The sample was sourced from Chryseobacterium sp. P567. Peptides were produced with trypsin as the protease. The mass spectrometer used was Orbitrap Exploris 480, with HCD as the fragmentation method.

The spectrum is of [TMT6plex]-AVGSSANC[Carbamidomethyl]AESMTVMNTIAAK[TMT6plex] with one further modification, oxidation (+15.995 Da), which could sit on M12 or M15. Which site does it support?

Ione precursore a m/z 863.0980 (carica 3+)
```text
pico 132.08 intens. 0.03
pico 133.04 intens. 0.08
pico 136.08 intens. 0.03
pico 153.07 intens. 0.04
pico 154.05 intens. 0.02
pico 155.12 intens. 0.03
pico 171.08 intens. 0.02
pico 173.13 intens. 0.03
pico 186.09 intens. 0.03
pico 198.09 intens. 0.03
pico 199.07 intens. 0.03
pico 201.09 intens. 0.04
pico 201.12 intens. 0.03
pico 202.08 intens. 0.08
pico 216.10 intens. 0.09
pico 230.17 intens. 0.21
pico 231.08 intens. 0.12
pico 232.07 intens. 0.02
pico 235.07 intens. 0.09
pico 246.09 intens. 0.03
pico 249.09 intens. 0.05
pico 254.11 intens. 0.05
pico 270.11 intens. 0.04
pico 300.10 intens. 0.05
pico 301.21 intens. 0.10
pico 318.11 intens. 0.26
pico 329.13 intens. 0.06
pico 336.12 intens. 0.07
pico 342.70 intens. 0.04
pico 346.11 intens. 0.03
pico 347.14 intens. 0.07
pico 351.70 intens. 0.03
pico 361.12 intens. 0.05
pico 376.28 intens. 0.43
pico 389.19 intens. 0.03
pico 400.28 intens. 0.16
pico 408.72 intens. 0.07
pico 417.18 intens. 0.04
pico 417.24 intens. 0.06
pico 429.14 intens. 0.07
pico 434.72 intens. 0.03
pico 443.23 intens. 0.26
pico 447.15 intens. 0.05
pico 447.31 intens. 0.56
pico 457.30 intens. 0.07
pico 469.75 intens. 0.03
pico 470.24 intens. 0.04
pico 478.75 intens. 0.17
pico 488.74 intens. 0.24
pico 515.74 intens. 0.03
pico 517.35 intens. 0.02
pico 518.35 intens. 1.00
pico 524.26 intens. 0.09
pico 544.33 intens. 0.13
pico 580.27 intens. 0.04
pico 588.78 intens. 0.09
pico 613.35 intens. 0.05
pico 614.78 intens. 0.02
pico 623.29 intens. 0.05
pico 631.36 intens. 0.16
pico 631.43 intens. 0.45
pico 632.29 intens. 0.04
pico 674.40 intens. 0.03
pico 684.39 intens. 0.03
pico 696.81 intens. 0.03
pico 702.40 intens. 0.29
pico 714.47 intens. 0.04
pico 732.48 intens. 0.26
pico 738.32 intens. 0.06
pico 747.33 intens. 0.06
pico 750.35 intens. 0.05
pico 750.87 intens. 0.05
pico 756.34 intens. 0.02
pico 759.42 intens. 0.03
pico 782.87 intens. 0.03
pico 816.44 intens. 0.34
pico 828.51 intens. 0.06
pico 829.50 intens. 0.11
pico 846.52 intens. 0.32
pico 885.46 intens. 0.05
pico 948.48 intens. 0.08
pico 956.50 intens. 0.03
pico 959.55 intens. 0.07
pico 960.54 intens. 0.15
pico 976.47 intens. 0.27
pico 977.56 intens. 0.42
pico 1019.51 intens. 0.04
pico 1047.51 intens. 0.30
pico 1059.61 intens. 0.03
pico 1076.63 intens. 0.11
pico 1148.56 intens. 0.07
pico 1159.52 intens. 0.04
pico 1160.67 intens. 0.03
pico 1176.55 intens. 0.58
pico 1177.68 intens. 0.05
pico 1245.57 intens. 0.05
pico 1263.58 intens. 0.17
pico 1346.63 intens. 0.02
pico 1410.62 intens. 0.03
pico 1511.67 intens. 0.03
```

The modification lies on M12, hence [TMT6plex]-AVGSSANC[Carbamidomethyl]AESM[Oxidation]TVMNTIAAK[TMT6plex]. M12 fits y7 at 977.56, y8 at 1076.63 and y9 at 1177.68; the alternative, M15, fails to.

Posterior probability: 99%
Explained peaks:
  133.04 C(cam) immonium
  173.13 internal TV-CO
  186.09 internal AN
  198.09 internal NT-H2O
  201.09 internal AE
  201.12 internal TV
  216.10 internal NT
  230.17 whole tag
  231.08 internal M[Oxidation]T-H2O
  232.07 internal C[Carbamidomethyl]A
  235.07 internal SM[Oxidation]
  246.09 internal MN
  249.09 internal M[Oxidation]T
  301.21 b1
  318.11 internal SM[Oxidation]T-H2O
  329.13 internal MNT-H2O
  336.12 internal SM[Oxidation]T
  347.14 internal MNT
  361.12 internal C[Carbamidomethyl]AE
  376.28 y1
  400.28 b2
  447.31 y2
  457.30 b3
  518.35 y3
  544.33 b4
  613.35 b5-H2O
  631.36 b5
  631.43 y4
  674.40 a6
  684.39 b6-H2O
  702.40 b6
  714.47 y5-H2O
  732.48 y5
  816.44 b7
  828.51 y6-H2O
  829.50 y6-NH3
  846.52 y6
  948.48 a8
  959.55 y7-H2O
  960.54 y7-NH3
  976.47 b8
  977.56 y7
  1019.51 a9
  1047.51 b9
  1059.61 y8-NH3
  1076.63 y8
  1148.56 a10
  1159.52 b10-NH3
  1176.55 b10
  1177.68 y9
  1245.57 b11-H2O
  1263.58 b11
  1346.63 b12-CH4SO
  1410.62 b12
  1511.67 b13